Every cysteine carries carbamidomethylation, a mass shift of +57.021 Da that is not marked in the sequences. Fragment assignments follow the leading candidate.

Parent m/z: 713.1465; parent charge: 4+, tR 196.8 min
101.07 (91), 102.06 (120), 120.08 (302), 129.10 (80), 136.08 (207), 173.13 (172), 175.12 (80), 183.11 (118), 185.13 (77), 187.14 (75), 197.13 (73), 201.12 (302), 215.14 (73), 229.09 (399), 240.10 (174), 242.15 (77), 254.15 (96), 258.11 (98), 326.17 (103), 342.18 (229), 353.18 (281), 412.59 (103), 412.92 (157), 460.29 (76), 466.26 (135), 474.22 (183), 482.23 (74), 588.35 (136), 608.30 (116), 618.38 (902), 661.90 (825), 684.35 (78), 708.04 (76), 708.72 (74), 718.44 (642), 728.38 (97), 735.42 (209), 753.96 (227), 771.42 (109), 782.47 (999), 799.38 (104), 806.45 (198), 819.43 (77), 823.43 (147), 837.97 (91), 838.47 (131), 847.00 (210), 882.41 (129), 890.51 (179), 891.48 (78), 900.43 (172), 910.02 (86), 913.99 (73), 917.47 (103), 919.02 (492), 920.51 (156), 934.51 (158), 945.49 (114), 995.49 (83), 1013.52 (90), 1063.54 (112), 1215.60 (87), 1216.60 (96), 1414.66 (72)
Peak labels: 102.06 is imm. E; 173.13 is a2; 175.12 is y1; 183.11 is b2-H2O; 185.13 is int(AL); 187.14 is int(TL-CO); 197.13 is int(TL-H2O); 201.12 is b2; 215.14 is int(TL); 240.10 is int(EGA-H2O); 242.15 is int(GAL); 254.15 is b3-H2O; 258.11 is int(EGA); 326.17 is int(DPL); 412.59 is y12+++; 412.92 is y12+++ M+1; 474.22 is b5; 618.38 is y12++; 661.90 is y13++; 684.35 is b7; 718.44 is y14++; 753.96 is y15++; 782.47 is y16++; 799.38 is b8; 838.47 is y17-NH3++; 847.00 is y17++; 882.41 is b9-H2O; 890.51 is y18++; 900.43 is b9; 910.02 is y19-H2O++; 919.02 is y19++; 995.49 is b10-H2O; 1013.52 is b10; 1414.66 is b15
Putative IDs:
#1 VTASDPLDTLGSEGALSPGGVASLLRLPR, 0.99
Modifications: none
Precursor mass error: +9.6 ppm
Intensity explained: 64%
Backbone bonds with an ion: 14 of 28
Stretches of unproven order: V1-T2, A3-D5, P6-L7, P18-P28

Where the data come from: Derived from Homo sapiens. Protease for the digest: trypsin. How were the ions fragmented? By HCD.